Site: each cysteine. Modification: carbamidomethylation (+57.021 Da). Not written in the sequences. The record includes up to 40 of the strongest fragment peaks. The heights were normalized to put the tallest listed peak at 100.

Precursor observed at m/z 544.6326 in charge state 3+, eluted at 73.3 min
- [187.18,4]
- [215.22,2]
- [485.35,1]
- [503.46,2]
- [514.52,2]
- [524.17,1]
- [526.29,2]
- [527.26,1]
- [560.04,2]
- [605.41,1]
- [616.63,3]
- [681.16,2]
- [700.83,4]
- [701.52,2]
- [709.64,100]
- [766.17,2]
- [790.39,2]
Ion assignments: {"605.41": "y5", "790.39": "y7 +NA", "560.04": "y10++ +ISK", "616.63": "y11++ +L", "709.64": "y13++ +GE", "766.17": "y14++ +L", "215.22": "b2 +TL", "187.18": "a2"}
Putative peptide: TLGELISKNAEELSK
P(correct): 0.99
Modifications: none
Theoretical neutral mass: 1630.8778 Da
Error: -1.1 ppm
Matched intensity: 87%
Bonds covered: 6 of 14
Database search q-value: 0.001
Source protein: DNA-directed RNA polymerase subunit alpha (rpoA, O51455)
Protein positions: 288-302
Taxon: Borreliella burgdorferi
Neutral mass: 1630.876 Da

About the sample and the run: Sample organism: Borreliella burgdorferi. The peptides come from proteins digested with trypsin. The mass spectrometer used was LTQ Orbitrap Velos, with CID as the fragmentation method. Low-resolution MS/MS; allow 0.5 m/z on fragment masses.